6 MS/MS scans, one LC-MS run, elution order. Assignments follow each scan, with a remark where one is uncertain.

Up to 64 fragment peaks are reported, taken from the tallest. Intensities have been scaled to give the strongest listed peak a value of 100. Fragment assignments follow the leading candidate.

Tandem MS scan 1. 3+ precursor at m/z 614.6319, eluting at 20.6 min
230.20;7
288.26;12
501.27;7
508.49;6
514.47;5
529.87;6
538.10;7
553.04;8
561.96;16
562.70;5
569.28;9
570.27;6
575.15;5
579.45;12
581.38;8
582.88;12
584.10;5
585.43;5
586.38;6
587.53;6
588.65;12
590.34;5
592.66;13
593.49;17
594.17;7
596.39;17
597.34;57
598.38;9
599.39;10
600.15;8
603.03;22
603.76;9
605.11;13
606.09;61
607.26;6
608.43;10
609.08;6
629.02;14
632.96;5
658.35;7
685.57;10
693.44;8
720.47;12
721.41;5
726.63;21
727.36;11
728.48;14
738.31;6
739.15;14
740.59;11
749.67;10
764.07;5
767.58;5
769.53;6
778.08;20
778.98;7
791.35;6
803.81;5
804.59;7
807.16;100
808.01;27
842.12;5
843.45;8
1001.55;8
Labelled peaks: 807.16 y14++; 778.08 b14++; 593.49 y10++; 561.96 b10++; 629.02 y11++; 720.47 y6 or b13++; 288.26 y2; 740.59 y13-H2O++; 685.57 y12++; 749.67 y13++; 569.28 b5-NH3; 581.38 b11-H2O++ or y15+++; 230.20 b2; 791.35 y7; 586.38 b5; 590.34 b11++
Assignment: TQDQLAQHEAGLM[+15.9949]DLR
P(correct): 0.99
Error: +0.1 ppm; Bond coverage: 9 of 15

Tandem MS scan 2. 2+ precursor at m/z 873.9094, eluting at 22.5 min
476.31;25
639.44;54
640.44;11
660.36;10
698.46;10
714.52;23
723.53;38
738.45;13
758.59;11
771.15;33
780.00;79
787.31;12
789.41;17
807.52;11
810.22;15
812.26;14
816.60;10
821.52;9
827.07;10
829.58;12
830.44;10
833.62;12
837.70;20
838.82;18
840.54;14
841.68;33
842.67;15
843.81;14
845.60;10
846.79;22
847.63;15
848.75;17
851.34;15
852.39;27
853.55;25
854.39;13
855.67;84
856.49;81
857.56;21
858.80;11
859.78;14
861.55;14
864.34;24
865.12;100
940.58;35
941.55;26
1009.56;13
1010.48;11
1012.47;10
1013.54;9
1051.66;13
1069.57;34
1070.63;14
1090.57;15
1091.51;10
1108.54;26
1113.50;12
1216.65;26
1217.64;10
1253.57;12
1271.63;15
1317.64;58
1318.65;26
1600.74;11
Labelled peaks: 865.12 precursor-H2O++; 780.00 y13++; 1317.64 y11; 639.44 y5; 723.53 y12++; 940.58 y8; 1069.57 y9; 771.15 y13-H2O++; 1108.54 b10; 941.55 y8 M+1; 1216.65 y10; 1318.65 y11 M+1; 853.55 y7; 476.31 y4; 789.41 b7-H2O; 1271.63 b11; 1090.57 b10-H2O; 1070.63 y9 M+1; 854.39 y7 M+1; 1009.56 b9; 738.45 y6; 1253.57 b11-H2O; 807.52 b7; 640.44 y5 M+1; 1600.74 b14; 1217.64 y10 M+1; 660.36 b6-H2O
Assignment: STLQTM[+15.9949]ESDVYTEVK
P(correct): 0.99
Error: +0.7 ppm; Bond coverage: 11 of 14

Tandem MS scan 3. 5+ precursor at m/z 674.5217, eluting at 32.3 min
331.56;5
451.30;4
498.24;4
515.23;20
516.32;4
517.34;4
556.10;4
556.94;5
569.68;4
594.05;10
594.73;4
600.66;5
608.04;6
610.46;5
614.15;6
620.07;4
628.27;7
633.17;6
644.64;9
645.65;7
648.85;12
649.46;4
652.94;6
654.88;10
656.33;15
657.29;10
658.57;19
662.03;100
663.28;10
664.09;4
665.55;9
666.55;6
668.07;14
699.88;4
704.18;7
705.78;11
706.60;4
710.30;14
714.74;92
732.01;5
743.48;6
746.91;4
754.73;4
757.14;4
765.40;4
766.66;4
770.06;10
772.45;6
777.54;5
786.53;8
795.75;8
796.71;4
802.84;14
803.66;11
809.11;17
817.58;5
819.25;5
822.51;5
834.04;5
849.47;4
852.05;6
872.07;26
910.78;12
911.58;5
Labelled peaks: 662.03 y5; 872.07 y22+++; 515.23 b4; 705.78 b18+++; 594.05 y14+++; 628.27 b5; 516.32 b4 M+1
Assignment: HM[+15.9949]DDLKGTFAQLSELHC[+57.0215]DKLHVDPENFR
P(correct): 0.90
Error: +0.2 ppm; Bond coverage: 6 of 27

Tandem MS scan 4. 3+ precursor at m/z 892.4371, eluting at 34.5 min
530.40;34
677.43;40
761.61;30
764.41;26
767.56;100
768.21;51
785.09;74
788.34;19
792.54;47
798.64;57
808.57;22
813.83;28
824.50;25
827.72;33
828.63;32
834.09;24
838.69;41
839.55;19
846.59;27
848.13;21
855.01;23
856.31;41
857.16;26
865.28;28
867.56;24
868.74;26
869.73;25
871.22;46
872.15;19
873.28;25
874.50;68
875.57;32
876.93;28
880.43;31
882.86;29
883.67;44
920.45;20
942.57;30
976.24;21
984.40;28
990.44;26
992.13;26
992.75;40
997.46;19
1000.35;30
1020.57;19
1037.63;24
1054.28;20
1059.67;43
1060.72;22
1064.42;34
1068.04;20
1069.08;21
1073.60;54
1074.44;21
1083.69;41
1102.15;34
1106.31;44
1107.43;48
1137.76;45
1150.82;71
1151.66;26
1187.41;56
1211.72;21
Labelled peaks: 785.09 b18++; 1187.41 b26++; 1073.60 b23++; 1107.43 y10; 792.54 y7; 1137.76 b25++; 1083.69 b13; 677.43 y6; 1102.15 b24++; 530.40 y5; 942.57 b21++; 1000.35 b22++; 984.40 b12; 846.59 y16++; 1211.72 b14; 1020.57 y9
Assignment: IGVGGGAASSVQVQGDNASDLDFGAVQR
P(correct): 0.90
Error: -1.9 ppm; Bond coverage: 11 of 27

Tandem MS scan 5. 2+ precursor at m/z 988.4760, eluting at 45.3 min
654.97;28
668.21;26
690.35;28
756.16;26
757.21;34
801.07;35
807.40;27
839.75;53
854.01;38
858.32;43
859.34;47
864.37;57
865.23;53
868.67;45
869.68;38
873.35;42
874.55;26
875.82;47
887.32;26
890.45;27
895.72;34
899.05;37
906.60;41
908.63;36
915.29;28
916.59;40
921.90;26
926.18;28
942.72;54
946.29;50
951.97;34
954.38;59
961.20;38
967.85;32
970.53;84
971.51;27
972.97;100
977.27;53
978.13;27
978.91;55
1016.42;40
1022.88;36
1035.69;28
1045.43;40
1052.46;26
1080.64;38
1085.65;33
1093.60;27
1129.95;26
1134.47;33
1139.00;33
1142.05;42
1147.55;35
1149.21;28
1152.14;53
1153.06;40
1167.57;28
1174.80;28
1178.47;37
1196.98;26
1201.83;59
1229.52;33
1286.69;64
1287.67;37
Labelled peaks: 1286.69 b10; 1080.64 y9; 1287.67 b10 M+1; 654.97 y11++; 690.35 y6; 668.21 b5; 1052.46 b8
Assignment: [-17.0265]-QWLQEIDRYASENVNK
P(correct): 0.45
Could also be: something else (0.55)

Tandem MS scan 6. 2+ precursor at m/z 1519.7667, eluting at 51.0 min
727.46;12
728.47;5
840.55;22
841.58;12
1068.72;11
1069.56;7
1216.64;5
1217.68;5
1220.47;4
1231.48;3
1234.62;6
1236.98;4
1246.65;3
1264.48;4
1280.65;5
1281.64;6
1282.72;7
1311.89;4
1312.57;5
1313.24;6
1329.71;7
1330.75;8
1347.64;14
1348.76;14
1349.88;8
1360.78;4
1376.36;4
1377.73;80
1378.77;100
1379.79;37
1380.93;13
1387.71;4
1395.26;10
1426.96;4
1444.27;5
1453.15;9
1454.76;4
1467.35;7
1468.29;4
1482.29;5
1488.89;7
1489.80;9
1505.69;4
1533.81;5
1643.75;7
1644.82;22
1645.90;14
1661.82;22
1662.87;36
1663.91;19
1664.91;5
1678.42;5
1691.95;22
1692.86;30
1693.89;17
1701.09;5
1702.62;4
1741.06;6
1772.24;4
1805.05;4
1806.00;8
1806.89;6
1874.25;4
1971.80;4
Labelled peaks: 1377.73 y12; 1661.82 b16; 1644.82 b16-NH3; 840.55 y7; 1691.95 y15; 1348.76 b13 M+1; 1347.64 b13; 1645.90 b16-NH3 M+1; 727.46 y6; 841.58 y7 M+1; 1068.72 y9; 1330.75 b13-NH3; 1069.56 y9 M+1; 1488.89 y13-NH3; 1329.71 b13-H2O; 1643.75 b16-H2O; 1234.62 b12; 728.47 y6 M+1; 1280.65 y11; 1533.81 b15; 1216.64 b12-H2O; 1360.78 y12-NH3; 1387.71 b14-NH3; 1805.05 y16
Assignment: LGGTALAQC[+57.0215]FSQIGEQPPDLDLPENLVR
P(correct): 0.90
Error: +0.3 ppm; Bond coverage: 8 of 27

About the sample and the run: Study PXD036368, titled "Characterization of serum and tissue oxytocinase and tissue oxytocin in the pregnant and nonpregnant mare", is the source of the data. Organism: Equus caballus. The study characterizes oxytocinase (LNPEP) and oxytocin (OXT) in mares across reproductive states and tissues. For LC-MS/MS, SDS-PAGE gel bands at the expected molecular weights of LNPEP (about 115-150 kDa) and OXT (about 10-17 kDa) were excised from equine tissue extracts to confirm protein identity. The digesting enzyme was trypsin. Instrument used: Orbitrap Fusion. Fragments were measured at unit resolution, so match them within 0.5 m/z.